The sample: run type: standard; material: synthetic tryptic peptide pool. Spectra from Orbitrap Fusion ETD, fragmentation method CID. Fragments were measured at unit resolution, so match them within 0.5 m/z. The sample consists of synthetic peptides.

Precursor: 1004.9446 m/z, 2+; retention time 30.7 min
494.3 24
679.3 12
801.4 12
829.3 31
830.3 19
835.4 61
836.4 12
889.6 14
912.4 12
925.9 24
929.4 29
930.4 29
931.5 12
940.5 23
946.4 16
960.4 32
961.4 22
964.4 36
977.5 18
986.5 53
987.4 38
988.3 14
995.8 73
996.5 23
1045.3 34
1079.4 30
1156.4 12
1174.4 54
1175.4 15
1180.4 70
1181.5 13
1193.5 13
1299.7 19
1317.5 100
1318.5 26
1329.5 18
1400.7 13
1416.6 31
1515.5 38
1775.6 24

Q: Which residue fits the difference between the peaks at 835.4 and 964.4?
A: Observed 129.0, residue mass 129.0, matched to glutamate (E).

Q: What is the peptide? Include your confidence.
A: ASSMSEVHTDEPEDFISK (secure, 99%)

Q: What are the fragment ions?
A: y4 494.3 | y7 835.4 | y8 964.4 | y9 1079.4 | y10 1180.4 | y11 1317.5 | y12 1416.6 | y16++ 925.9 | b8 829.3 | b9 930.4 | b10 1045.3 | b11 1174.4 | b13 1400.7 | b14 1515.5 | b16 1775.6 | y8-H2O 946.4 | y17-H2O++ 960.4 | b9-H2O 912.4 | b11-H2O 1156.4 | a8 801.4 | precursor-H2O++ 995.8 | b8 M+1 830.3 | y7 M+1 836.4 | b9 M+1 931.5 | b11 M+1 1175.4 | y10 M+1 1181.5 | y11 M+1 1318.5

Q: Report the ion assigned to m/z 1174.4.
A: m/z: 1174.4 | Ion: b11 | Description: the first 11 residues (ASSMSEVHTDE), charge 1+

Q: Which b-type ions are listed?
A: b8, b9, b10, b11, b13, b14 and b16.

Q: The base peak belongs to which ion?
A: The ion y11 accounts for m/z 1317.5: the last 11 residues (HTDEPEDFISK), charge 1+.

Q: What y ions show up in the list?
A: y4, y7, y8, y9, y10, y11, y12 and y16.